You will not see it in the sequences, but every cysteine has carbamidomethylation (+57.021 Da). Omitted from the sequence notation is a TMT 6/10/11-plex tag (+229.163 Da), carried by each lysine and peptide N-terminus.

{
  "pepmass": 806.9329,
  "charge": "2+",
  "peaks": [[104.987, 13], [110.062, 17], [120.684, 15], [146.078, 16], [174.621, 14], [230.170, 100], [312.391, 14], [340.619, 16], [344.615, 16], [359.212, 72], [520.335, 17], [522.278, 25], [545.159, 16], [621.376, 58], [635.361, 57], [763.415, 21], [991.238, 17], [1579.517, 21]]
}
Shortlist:
* EYLQNDTGSK [very high]
Error: +0.2 ppm
Share of listed intensity explained: 67%
Cleavages seen: 6 of 9
Protein match: Tyrosine-protein kinase FRK (FRK, P42685)
Taxon: Homo sapiens
Peptide ends: one end was not made by the enzyme
Stretches of unproven order: N5-D6, G8-K10
Assignments: 230.170 (cleaved tag) | 359.212 (b1) | 520.335 (y3) | 522.278 (b2) | 621.376 (y4) | 635.361 (b3) | 763.415 (b4)

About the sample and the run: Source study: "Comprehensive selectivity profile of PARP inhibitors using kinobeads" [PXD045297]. The biological source of the sample is Homo sapiens. Sample conditions: material: lysate mix of HEK293, K-562, HepG2 cells and placenta; method: kinobeads pull-down, TMT labelled. Protease for the digest: trypsin.